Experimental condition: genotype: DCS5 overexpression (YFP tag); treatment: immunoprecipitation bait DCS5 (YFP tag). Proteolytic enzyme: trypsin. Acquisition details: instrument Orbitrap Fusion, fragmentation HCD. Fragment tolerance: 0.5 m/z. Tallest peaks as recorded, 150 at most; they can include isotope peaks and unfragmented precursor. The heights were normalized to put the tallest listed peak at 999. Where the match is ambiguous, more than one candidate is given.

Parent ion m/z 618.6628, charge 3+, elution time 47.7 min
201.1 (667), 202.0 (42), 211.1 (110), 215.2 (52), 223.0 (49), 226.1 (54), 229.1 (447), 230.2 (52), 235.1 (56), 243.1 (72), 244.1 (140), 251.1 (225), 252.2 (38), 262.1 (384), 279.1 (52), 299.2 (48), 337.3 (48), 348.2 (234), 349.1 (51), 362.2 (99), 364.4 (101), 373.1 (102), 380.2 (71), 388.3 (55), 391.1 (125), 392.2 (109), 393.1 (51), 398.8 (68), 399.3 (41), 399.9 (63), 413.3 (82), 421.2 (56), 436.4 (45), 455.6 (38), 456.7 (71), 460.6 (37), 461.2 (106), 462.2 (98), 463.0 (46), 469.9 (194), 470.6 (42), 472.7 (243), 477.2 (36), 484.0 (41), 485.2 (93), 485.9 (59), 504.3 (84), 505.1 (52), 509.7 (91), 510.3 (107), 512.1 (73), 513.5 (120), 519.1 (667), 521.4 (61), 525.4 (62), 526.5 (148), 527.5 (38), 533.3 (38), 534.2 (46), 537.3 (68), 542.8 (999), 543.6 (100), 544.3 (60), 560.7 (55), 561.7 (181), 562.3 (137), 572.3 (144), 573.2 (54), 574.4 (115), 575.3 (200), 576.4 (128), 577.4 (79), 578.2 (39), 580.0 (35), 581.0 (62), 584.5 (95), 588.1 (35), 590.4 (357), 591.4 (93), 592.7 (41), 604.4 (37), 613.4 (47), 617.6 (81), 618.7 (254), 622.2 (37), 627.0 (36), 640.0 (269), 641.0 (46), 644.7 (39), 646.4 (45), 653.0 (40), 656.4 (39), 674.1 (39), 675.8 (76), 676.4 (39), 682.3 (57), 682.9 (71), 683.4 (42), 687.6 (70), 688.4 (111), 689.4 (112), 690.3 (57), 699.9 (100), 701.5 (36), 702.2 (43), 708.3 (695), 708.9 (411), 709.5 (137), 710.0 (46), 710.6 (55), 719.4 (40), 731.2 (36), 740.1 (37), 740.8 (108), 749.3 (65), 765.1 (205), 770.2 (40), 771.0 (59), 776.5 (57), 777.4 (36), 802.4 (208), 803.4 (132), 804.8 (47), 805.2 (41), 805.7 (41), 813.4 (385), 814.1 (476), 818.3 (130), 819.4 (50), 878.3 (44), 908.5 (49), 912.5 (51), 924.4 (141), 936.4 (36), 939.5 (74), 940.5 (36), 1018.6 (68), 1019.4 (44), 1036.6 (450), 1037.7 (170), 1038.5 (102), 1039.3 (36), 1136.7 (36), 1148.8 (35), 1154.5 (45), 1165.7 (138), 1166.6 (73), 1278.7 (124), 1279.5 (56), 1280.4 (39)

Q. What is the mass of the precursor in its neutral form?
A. It is 1852.967 Da, since (m/z − 1.00728) × 3 gives that value.

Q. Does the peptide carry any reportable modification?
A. No, none.

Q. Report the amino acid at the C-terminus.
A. K (lysine).

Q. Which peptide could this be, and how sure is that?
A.
- VEPIHLEPHNLALEDK (very strong)

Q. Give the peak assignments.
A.
y2 262.1
y3 391.1
y4 504.3
y6 688.4
y7 802.4
y8 939.5
y9 1036.6
y9^2+ 519.1
y10 1165.7
y11 1278.7
y11^2+ 640.0
y12^2+ 708.3
y12^3+ 472.7
y13^2+ 765.1
y14^2+ 813.4
y14^3+ 542.8
b2 229.1
b6 689.4
b7 818.3
y2-H2O 244.1
b2-H2O 211.1
a2 201.1
b6 M+1 690.3
y7 M+1 803.4
b7 M+1 819.4
y8 M+1 940.5
y9 M+1 1037.7
y11 M+1 1279.5

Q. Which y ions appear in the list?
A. y2, y3, y4, y6, y7, y8, y9, y10, y11, y12, y13 and y14.

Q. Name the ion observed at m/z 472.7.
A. The peak at m/z 472.7 is y12^3+: the last 12 residues (HLEPHNLALEDK), charge 3+.

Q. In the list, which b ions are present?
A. b2, b6 and b7.